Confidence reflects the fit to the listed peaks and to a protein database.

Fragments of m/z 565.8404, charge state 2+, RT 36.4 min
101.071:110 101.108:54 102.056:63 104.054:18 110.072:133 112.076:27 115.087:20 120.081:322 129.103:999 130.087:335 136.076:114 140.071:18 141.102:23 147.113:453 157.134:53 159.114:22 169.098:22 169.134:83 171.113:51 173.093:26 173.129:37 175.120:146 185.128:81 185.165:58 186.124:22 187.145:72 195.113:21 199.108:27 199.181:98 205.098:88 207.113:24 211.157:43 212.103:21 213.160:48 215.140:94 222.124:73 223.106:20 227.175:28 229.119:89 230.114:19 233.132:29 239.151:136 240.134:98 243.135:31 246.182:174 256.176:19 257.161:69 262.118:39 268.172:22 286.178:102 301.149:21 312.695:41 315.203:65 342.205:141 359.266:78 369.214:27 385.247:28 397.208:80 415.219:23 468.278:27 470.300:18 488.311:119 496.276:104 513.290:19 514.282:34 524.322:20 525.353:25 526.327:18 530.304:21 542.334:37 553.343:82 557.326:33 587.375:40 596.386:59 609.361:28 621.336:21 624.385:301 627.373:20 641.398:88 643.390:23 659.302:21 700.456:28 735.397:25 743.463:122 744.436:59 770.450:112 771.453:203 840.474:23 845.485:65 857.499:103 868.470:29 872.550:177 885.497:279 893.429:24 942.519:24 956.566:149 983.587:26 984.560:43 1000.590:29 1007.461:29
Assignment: RVPTVAFNVK [confident]
Mods: none
Calculated mass: 1129.6608 Da
Backbone bonds with an ion: 6 of 9
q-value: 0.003
Precursor neutral mass: 1129.666 Da
Assignments: 129.103 y1-H2O+ | 147.113 y1+ | 130.087 y1-NH3+ | 120.081 immonium F | 624.385 b6+ | 885.497 b8+ | 771.453 b7+ | 246.182 y2+ | 956.566 y9-H2O+ | 239.151 b2-NH3+ | 857.499 y8-H2O+ | 553.343 b5+ | 596.386 a6+ | 101.108 immonium K | 984.560 b9+ | 312.695 b6++ | 557.326 parent-NH3++ | 868.470 b8-NH3+ | 369.214 PTVA internal | 525.353 a5+ | 268.172 b5-H2O++ | 256.176 b2+

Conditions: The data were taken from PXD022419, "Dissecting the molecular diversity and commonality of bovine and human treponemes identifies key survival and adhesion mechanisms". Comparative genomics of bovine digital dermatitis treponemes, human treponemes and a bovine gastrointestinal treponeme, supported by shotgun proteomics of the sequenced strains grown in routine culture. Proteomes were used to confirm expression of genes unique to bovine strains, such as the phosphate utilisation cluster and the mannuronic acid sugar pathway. The sample: organism: Treponema sp. T19; material: cell pellet. Digestion: trypsin. The instrument used was Q Exactive.